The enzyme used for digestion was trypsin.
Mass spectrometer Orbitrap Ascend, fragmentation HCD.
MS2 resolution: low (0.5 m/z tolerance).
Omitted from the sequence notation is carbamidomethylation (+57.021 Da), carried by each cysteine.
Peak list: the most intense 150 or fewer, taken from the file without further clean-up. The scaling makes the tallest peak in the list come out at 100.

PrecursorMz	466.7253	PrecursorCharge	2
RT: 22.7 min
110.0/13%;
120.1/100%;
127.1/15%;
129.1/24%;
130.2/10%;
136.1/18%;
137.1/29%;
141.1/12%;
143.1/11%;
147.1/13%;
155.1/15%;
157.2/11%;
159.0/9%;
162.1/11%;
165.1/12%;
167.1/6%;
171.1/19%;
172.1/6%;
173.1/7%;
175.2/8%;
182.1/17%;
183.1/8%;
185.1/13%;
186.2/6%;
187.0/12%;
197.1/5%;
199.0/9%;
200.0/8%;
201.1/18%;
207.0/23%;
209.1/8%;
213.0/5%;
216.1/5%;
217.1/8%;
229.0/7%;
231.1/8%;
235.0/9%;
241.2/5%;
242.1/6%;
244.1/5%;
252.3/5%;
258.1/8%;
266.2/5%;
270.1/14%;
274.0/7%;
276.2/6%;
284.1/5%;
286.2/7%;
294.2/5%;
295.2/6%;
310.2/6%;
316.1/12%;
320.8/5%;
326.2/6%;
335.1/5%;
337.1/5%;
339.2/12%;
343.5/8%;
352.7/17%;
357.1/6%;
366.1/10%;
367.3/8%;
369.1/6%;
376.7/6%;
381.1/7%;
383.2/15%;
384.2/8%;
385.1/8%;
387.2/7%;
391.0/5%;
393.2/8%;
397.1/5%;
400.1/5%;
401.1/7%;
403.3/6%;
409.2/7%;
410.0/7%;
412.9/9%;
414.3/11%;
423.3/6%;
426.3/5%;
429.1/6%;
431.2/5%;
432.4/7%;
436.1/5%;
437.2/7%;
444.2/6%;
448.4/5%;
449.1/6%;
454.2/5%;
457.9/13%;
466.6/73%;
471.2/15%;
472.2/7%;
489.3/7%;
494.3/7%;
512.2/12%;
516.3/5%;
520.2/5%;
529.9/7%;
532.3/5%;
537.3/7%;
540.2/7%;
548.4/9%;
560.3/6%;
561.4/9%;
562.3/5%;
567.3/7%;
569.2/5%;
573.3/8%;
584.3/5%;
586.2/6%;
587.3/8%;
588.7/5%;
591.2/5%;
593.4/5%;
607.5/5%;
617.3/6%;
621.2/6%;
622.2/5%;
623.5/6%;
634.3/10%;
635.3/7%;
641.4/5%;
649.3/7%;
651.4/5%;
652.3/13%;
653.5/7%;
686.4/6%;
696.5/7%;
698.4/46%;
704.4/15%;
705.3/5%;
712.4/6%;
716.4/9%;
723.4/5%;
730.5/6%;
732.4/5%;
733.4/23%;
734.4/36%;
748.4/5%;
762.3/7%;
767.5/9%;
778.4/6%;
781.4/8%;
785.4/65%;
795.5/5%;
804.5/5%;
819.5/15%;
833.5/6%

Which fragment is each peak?
785.4: y7; 698.4: y6; 137.1: y1-H2O; 155.1: y1; 383.2: y3; 270.1: y2; 457.9: parent-H2O(2+); 512.2: y4; 235.0: b2; 217.1: b2-H2O; 393.2: y7(2+) or a4; 641.4: y5

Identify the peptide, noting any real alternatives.
#1 FSGEELDK(+8.01) (0.99)

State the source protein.
Alpha-2-macroglobulin receptor-associated protein (LRPAP1, P30533), residues 164 to 171.

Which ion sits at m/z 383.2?
The ion y3 gives the peak at m/z 383.2; it corresponds to the last 3 residues (LDK), charge 1+.